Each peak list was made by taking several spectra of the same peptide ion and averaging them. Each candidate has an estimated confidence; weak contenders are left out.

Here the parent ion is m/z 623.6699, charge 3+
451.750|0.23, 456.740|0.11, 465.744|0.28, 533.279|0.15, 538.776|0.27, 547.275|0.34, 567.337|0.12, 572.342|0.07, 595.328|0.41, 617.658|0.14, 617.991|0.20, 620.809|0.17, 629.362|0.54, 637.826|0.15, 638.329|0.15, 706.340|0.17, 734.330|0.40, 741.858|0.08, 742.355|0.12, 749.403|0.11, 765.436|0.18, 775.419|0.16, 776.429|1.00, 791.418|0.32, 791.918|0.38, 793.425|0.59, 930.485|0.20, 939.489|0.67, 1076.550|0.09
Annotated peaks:
572.342: y5
629.362: y6 +G
776.429: y7 +F
939.489: y8 +Y
1076.550: y9 +H
538.776: y9^2+
637.826: y11^2+ +PT
595.328: b5
793.425: b7 +PT
930.485: b8 +H
465.744: b8^2+
547.275: b9^2+ +Y
620.809: b10^2+ +F
706.340: b12^2+ +GN
741.858: b13^2+ +A
775.419: b7-18
456.740: b8-18^2+
567.337: a5
765.436: a7
617.658: prec-18^3+
617.991: prec-17^3+
638.329: y11^2+ isotope
742.355: b13^2+ isotope
Leading candidate: MRPPLPTHYFGNAVIR (confidence 99%)
Mods: none | Formula: C86H133N25O20S | Calculated mass: 1867.9879 Da | Matched intensity: 80% | Backbone bonds with an ion: 8 of 15 | Residues the ladder does not order: M1-L5, P6-T7, V14-R16

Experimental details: The sample originates from Zea mays. How were the ions fragmented? By CID.